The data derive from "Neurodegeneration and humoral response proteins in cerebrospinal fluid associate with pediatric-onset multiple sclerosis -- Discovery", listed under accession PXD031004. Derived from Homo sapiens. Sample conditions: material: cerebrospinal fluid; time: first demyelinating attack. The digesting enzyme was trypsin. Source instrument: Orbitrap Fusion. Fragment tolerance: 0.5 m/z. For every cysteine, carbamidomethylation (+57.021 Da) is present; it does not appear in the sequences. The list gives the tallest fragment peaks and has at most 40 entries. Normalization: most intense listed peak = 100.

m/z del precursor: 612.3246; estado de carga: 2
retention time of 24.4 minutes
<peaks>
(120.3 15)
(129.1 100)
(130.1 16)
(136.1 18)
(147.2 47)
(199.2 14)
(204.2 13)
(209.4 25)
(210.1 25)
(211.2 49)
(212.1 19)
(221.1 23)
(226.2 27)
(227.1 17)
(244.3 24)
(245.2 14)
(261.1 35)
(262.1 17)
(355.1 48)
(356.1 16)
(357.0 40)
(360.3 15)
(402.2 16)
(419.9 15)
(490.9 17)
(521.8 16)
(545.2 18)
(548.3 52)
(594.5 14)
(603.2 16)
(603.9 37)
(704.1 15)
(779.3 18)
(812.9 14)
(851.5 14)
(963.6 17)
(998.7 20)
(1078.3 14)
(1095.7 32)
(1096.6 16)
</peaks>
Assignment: KPFDYQALNK (99%)
PTMs: none | Molecular formula: C57H86N14O16 | Calculated monoisotopic mass: 1222.6346 Da | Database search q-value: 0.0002 | Neutral mass: 1222.635 Da | Residues whose order the peaks leave open: D4-Q6, A7-L8
Fragment annotation: 129.1 = y1-H2O, 548.3 = y9^2, 355.1 = b3-H2O, 147.2 = y1, 261.1 = y2, 1095.7 = y9, 226.2 = b2, 209.4 = b2-NH3, 998.7 = y8, 779.3 = b6, 136.1 = imm(Y), 963.6 = b8, 356.1 = b3-H2O M+1, 1096.6 = y9 M+1, 120.3 = imm(F), 851.5 = y7